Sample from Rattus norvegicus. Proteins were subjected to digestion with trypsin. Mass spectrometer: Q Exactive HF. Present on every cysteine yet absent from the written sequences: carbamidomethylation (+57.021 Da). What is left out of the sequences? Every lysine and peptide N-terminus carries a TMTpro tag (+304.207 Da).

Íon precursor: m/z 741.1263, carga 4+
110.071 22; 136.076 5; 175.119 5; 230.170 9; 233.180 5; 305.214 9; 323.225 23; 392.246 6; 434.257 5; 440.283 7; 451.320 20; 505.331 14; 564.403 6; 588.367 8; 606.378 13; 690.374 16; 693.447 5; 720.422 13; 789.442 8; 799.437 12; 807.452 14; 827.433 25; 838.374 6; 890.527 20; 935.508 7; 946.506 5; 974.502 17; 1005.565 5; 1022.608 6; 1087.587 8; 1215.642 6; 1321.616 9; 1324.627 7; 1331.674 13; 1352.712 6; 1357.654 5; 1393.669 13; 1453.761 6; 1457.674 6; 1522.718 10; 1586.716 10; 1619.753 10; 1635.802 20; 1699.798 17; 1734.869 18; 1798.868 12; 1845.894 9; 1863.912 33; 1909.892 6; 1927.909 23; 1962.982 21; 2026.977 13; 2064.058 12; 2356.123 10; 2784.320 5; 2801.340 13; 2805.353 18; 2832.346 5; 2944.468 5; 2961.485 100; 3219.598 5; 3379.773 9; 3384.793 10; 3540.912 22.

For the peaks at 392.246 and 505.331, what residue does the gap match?
The match is leucine or isoleucine (L/I): gap 113.085, residue mass 113.084.

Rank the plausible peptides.
SITNSQVEVLENCGHSVVM[Oxidation]ERPR
Reliability: 0.99
Lower-ranked matches: none close

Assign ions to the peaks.
y1 175.119
y12 1457.674
y13 1586.716
y14 1699.798
y15 1798.868
y16 1927.909
y17 2026.977
y20 2356.123
b1 392.246
b2 505.331
b3 606.378
b4 720.422
b5 807.452
b6 935.508
y12-CH4SO 1393.669
y13-CH4SO 1522.718
y14-CH4SO 1635.802
y15-CH4SO 1734.869
y16-CH4SO 1863.912
y16-H2O 1909.892
y17-CH4SO 1962.982
b3-H2O 588.367
b5-H2O 789.442
precursor 2961.485
H immonium 110.071
tag ion 305.214

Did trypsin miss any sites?
It has none.